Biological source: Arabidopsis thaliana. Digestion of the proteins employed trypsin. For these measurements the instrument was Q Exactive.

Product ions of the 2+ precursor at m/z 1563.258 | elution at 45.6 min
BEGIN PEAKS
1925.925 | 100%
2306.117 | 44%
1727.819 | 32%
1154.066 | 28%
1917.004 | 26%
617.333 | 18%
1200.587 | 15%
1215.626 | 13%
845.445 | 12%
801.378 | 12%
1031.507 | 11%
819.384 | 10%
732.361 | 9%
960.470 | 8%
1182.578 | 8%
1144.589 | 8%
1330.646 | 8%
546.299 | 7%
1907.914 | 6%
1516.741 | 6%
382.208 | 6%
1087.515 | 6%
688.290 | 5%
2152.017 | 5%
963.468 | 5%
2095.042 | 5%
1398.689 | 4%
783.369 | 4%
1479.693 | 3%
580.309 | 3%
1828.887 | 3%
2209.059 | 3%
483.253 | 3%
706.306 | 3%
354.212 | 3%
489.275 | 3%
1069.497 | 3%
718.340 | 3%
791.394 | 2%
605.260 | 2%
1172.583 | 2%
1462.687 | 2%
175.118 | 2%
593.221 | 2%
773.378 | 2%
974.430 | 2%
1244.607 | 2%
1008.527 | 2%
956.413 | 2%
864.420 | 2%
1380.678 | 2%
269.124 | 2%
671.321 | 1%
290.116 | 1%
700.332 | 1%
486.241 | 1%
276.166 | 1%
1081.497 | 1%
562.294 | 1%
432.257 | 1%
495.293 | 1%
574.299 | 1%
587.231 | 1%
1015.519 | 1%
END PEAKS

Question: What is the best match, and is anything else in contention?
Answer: ILSDTGMTPGGGIPTPNWDALADIDAGGGVTR
Match confidence: high, 99%

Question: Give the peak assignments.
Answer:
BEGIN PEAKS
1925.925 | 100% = y19
2306.117 | 44% = ?
1727.819 | 32% = y17
1154.066 | 28% = y24(2+)
1917.004 | 26% = ?
617.333 | 18% = y7
1200.587 | 15% = b13
1215.626 | 13% = y13
845.445 | 12% = y9
801.378 | 12% = b8-H2O
1031.507 | 11% = y11
819.384 | 10% = b8
732.361 | 9% = y8
960.470 | 8% = y10
1182.578 | 8% = b13-H2O
1144.589 | 8% = y12
1330.646 | 8% = y14
546.299 | 7% = y6
1907.914 | 6% = y19-H2O
1516.741 | 6% = y15
382.208 | 6% = int. PGGGI
1087.515 | 6% = b12
688.290 | 5% = ?
2152.017 | 5% = ?
963.468 | 5% = y19(2+)
2095.042 | 5% = ?
1398.689 | 4% = b15
783.369 | 4% = ?
1479.693 | 3% = ?
580.309 | 3% = ?
1828.887 | 3% = y18
2209.059 | 3% = ?
483.253 | 3% = ?
706.306 | 3% = ?
354.212 | 3% = ?
489.275 | 3% = y5
1069.497 | 3% = b12-H2O
718.340 | 3% = b7
791.394 | 2% = a8
605.260 | 2% = ?
1172.583 | 2% = ?
1462.687 | 2% = ?
175.118 | 2% = y1
593.221 | 2% = ?
773.378 | 2% = ?
974.430 | 2% = ?
1244.607 | 2% = ?
1008.527 | 2% = ?
956.413 | 2% = ?
864.420 | 2% = y17(2+)
1380.678 | 2% = b15-H2O
269.124 | 2% = int. PGGG
671.321 | 1% = ?
290.116 | 1% = int. TGM
700.332 | 1% = b7-H2O
486.241 | 1% = ?
276.166 | 1% = y2
1081.497 | 1% = ?
562.294 | 1% = ?
432.257 | 1% = y4
495.293 | 1% = ?
574.299 | 1% = ?
587.231 | 1% = ?
1015.519 | 1% = ?
END PEAKS